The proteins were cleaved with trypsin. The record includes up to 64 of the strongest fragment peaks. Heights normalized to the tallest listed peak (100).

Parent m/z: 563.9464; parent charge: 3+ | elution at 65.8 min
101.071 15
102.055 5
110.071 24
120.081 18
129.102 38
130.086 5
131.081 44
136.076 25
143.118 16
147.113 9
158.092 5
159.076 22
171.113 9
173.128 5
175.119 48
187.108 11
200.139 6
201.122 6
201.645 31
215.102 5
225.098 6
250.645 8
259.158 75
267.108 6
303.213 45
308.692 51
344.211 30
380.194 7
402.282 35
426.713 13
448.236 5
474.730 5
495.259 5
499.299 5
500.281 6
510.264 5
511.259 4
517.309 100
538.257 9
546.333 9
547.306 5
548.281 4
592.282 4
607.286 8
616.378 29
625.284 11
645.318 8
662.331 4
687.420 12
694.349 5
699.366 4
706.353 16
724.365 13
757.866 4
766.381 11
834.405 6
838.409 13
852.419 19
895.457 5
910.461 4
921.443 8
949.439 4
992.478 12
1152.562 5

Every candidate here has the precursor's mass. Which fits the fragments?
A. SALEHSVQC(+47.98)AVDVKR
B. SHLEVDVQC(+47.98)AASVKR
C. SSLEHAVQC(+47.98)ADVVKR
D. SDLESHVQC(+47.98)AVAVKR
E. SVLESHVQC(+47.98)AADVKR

SALEHSVQC(+47.98)AVDVKR (A).

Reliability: 90%
Labelled peaks:
- 517.31: y4
- 259.16: y4^2
- 308.69: y5^2
- 175.12: y1
- 303.21: y2
- 131.08: a2
- 402.28: y3
- 201.65: y3^2
- 344.21: y6^2
- 616.38: y5
- 110.07: immonium H
- 159.08: b2
- 852.42: b8
- 143.12: int(AV-CO)
- 706.35: b7-H2O
- 101.07: immonium Q
- 724.37: b7
- 838.41: y7
- 426.71: b8^2
- 687.42: y6
- 187.11: int(SV)
- 766.38: y13^2
- 171.11: int(AV)
- 538.26: b5
- 645.32: y11^2
- 607.29: b6-H2O
- 250.65: y4-NH3^2
- 380.19: int(LEH)
- 225.10: int(HS)
- 500.28: y4-NH3
- 834.41: b8-H2O
- 267.11: int(EH)
- 215.10: int(VD)
- 510.26: a5
- 102.06: immonium E
- 158.09: y1-NH3
- 474.73: y8-H2O^2
- 1152.56: y10
- 499.30: y4-H2O
- 949.44: y8-NH3
- 757.87: y13-NH3^2
- 511.26: y13^3